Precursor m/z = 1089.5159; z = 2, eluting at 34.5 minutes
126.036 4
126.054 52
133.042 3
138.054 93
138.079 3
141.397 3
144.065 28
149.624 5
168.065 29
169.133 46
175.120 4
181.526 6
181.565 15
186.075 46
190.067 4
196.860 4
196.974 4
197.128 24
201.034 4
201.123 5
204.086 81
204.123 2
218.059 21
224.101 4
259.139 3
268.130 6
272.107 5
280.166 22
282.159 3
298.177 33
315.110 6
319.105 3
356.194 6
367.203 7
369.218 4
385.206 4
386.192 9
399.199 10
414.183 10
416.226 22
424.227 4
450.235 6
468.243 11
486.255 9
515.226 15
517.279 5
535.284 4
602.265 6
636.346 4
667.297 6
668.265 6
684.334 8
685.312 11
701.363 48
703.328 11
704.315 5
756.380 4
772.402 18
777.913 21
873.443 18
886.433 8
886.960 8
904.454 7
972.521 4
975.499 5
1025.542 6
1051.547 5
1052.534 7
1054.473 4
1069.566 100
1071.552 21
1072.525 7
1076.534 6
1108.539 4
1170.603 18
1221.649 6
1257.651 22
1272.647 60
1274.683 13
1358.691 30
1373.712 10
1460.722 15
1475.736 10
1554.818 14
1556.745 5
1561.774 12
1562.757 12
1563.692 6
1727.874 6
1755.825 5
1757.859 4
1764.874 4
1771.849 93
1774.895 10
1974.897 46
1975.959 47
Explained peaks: 133.042 Imm-C(cam) | 138.054 oxonium HexNAc fragment | 144.065 oxonium HexNAc fragment | 168.065 oxonium HexNAc-2H2O | 169.133 PV-CO internal | 175.120 y1 | 186.075 oxonium HexNAc-H2O | 190.067 a2 | 197.128 PV internal | 201.123 VT internal | 204.086 oxonium HexNAc | 218.059 b2 | 280.166 PVT-H2O internal | 298.177 PVT internal | 315.110 b3 | 399.199 y4-NH3 | 414.183 b4 | 416.226 y4 | 486.255 PVTST internal | 515.226 b5 | 517.279 y5 | 535.284 y11++ | 602.265 b6 | 684.334 y7-NH3 | 701.363 y7 | 772.402 y8 | 777.913 y16++ | 873.443 y9 | 886.433 Y0++ | 972.521 y10 | 1051.547 y11-H2O | 1052.534 y11-NH3 | 1069.566 y11 | 1170.603 y12 | 1257.651 y13 | 1358.691 y14 | 1554.818 y16 | 1771.849 Y0
First choice: GC[Carbamidomethyl]PVTSTPVTAPSTPSGR and O-linked sugar of composition HexNAc2 (+406.159 Da), position not fixed by the fragments
Conf.: 0.90

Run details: Taxon: Homo sapiens. Enzyme used for proteolysis: trypsin. The spectra come from Orbitrap Eclipse, and fragmentation was by HCD.